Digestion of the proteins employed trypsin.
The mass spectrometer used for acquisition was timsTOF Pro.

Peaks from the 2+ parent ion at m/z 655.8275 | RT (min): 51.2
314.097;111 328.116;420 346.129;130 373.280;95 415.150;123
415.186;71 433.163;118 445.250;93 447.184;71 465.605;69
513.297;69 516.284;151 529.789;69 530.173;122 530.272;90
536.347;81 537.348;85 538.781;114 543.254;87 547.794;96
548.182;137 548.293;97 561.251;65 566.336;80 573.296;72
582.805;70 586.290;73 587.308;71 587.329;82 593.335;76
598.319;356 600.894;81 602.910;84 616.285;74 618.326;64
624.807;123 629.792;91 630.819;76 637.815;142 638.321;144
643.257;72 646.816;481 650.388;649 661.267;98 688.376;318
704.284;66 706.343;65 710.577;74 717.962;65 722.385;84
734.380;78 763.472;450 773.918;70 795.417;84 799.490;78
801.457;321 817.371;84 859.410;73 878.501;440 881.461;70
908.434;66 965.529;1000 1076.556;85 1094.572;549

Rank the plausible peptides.
DTESDINYLLK (prob. 99%)

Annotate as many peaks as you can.
328.116 = b(3)-H2O; 346.129 = b(3); 373.280 = y(3); 415.150 = b(4)-H2O; 433.163 = b(4); 530.173 = b(5)-H2O; 536.347 = y(4); 538.781 = y(9)-H2O++; 547.794 = y(9)++; 548.182 = b(5); 548.293 = y(9)++ iso1; 598.319 = y(10)++; 643.257 = b(6)-H2O; 646.816 = precursor-H2O++; 650.388 = y(5); 661.267 = b(6); 763.472 = y(6); 878.501 = y(7); 965.529 = y(8); 1076.556 = y(9)-H2O; 1094.572 = y(9)

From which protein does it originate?
Angiotensin-converting enzyme (ACE, P12820), residues 446 to 456.

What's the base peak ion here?
Peak m/z 965.529 -> y(8): the last 8 residues (SDINYLLK), charge 1+.